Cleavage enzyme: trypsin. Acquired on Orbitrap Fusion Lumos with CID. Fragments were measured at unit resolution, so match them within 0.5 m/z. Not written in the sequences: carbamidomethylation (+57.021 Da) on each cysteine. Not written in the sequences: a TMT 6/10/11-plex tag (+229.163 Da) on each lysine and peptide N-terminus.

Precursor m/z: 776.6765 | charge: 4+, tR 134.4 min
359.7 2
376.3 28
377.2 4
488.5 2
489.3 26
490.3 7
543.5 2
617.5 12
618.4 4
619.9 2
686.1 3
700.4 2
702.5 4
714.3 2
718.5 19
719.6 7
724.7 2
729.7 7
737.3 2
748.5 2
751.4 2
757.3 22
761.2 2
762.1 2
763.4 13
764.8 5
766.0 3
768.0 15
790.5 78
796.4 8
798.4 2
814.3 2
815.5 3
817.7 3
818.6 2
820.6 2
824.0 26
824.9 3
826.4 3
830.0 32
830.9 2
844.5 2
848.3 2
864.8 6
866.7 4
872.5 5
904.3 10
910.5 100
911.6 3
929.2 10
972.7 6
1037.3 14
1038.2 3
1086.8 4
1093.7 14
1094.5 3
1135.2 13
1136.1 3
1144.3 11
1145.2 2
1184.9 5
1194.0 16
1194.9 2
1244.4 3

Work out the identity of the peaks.
376.3 y(1)
377.2 y(1) isotope
489.3 y(2)
617.5 y(3)
618.4 y(3) isotope
700.4 y(4)-H2O
718.5 y(4)
719.6 y(4) isotope
817.7 y(5)
818.6 y(5) isotope
844.5 b(5)
929.2 b(14)++
972.7 b(15)++
1037.3 b(16)++
1093.7 b(17)++
1135.2 b(18)-H2O++
1144.3 b(18)++
1194.0 b(19)++
1244.4 b(20)++

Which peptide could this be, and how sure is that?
{"LFILQGPEEDREAESELTVTQLK": 0.99}

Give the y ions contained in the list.
y1, y2, y3, y4 and y5.

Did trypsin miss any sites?
n = 1; after R11.